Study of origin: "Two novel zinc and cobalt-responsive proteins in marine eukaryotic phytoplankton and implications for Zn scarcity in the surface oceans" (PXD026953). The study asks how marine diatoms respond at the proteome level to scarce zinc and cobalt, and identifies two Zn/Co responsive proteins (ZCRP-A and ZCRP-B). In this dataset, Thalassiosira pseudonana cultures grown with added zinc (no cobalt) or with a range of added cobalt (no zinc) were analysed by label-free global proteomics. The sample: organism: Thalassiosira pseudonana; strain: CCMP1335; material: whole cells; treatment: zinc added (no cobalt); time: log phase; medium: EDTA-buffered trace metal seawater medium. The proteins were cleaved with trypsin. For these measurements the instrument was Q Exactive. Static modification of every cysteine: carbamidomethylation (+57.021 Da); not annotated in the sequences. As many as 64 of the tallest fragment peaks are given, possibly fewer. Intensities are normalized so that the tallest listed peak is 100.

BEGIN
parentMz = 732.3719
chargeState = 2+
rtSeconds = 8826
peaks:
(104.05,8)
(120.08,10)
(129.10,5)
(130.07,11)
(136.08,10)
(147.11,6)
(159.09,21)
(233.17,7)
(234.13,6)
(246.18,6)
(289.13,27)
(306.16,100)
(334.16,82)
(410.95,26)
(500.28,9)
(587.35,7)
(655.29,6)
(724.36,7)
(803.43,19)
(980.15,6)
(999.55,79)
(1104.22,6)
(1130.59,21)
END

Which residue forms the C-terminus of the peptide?
It is lysine (K).

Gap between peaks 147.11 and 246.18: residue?
A residue mass of 99.07, that of valine (V), matches the observed gap of 99.07.

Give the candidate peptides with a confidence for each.
WFMPVTDQNVVK
ID confidence: confident

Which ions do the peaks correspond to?
a2+ 306.16 | b2+ 334.16 | y9+ 999.55 | y10+ 1130.59 | immonium W 159.09 | y7+ 803.43 | immonium F 120.08 | y9++ 500.28 | immonium M 104.05 | y5+ 587.35 | y2+ 246.18 | y1+ 147.11 | y1-H2O+ 129.10